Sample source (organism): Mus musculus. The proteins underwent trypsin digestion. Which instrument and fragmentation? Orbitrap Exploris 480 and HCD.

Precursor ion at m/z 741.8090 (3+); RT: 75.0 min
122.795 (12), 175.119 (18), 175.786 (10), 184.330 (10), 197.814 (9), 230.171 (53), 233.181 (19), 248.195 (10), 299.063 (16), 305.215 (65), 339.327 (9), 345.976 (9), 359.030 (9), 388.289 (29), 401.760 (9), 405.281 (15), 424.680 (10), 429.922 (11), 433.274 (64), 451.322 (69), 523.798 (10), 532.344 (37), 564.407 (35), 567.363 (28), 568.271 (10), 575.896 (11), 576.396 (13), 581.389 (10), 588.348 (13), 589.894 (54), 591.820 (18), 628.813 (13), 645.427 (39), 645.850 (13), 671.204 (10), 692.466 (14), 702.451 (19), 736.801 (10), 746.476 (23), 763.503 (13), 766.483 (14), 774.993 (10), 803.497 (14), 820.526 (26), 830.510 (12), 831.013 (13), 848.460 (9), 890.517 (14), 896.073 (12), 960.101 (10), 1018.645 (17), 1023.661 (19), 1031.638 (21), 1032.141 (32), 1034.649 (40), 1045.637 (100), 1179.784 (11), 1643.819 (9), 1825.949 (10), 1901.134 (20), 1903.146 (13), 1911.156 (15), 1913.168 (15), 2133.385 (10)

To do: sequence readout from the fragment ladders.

The precursor, m/z 741.8090 with charge state 3+, has neutral mass 2222.405 Da.

y ladder as read from the C-terminus, with water plus a proton (19.018) as the base:
y1 451.322: +432.304 = K(+304.21)
y2 564.407: +113.085 = L/I
y3 692.466: +128.059 = Q
y4 820.526: +128.060 = Q
y6 1045.637: +225.111 = a gap that may be P + Q (this step gives no order)
From the final y ion to the full peptide (MH+): 1177.78 = an open gap

b-ion ladder, read starting at the N-terminus, from a single proton (1.007):
b1 433.274: +432.267 = Q with the terminal +304.21
b2 532.344: +99.070 = V
b3 645.427: +113.083 = L/I
b4 746.476: +101.049 = T

Given the precursor mass, the b ion at 746.476 and the y ion at 1045.637 break bonds that are 432.31 apart: K(+304.21)

Reading, N- to C-terminus: [TMTpro]-QVLTK[TMTpro]{225.111}QQLK[TMTpro] (unresolved stretches are given as masses). Any L could be I.

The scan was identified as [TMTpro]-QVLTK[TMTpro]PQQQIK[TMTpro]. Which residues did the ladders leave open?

PQ weighs 225.111, for the gap of 225.111.
Calculated mass 2222.393 Da; observed 2222.405 Da.

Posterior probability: 99%
Ions assigned:
m/z 305.215: tag ion
m/z 405.281: a1
m/z 433.274: b1
m/z 451.322: y1
m/z 532.344: b2
m/z 564.407: y2
m/z 589.894: b5 2+
m/z 645.427: b3
m/z 692.466: y3
m/z 702.451: b7 2+
m/z 746.476: b4
m/z 766.483: b8 2+
m/z 803.497: y4-NH3
m/z 820.526: y4
m/z 830.510: b9 2+
m/z 831.013: b9 2+ M+1
m/z 896.073: y10 2+
m/z 1045.637: y6